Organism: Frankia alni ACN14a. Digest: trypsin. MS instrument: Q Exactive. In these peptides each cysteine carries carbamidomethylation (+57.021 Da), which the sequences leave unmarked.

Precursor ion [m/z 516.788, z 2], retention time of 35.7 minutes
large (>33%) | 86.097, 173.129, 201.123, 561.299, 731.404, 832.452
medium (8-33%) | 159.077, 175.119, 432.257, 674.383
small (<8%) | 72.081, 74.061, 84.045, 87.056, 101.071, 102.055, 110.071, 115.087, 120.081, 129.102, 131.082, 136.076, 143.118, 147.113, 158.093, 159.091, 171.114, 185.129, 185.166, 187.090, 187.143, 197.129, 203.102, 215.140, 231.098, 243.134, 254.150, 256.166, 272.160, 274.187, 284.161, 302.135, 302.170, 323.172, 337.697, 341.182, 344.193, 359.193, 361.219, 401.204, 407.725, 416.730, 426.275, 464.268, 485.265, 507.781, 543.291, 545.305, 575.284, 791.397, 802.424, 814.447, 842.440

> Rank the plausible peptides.
SLTGLEASVR
Certainty: 0.99

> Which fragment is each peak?
173.129,a2
832.452,y8
86.097,imm L/I
561.299,y5
731.404,y7
201.123,b2
432.257,y4
175.119,y1
674.383,y6
159.077,int. TG
361.219,y3
341.182,b4-H2O
72.081,imm V
74.061,imm T
302.170,b3
507.781,parent-H2O++
407.725,y8-H2O++
143.118,int. GL-CO
272.160,int. LTG
215.140,int. LT
243.134,int. LE
171.114,int. GL
187.143,int. LT-CO
131.082,int. TG-CO
814.447,y8-H2O
543.291,y5-H2O
158.093,y1-NH3
254.150,int. LTG-H2O
84.045,imm E-H2O
464.268,y9-H2O++
359.193,b4
274.187,y2
102.055,imm E
416.730,y8++
401.204,int. TGLE
337.697,y6++
284.161,b3-H2O
197.129,int. LT-H2O
344.193,y3-NH3

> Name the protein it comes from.
Chaperone protein DnaJ (dnaJ, Q0RBC2), residues 163 to 172.

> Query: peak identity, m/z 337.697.
m/z 337.697 represents y6++, namely the last 6 residues (LEASVR), charge 2+.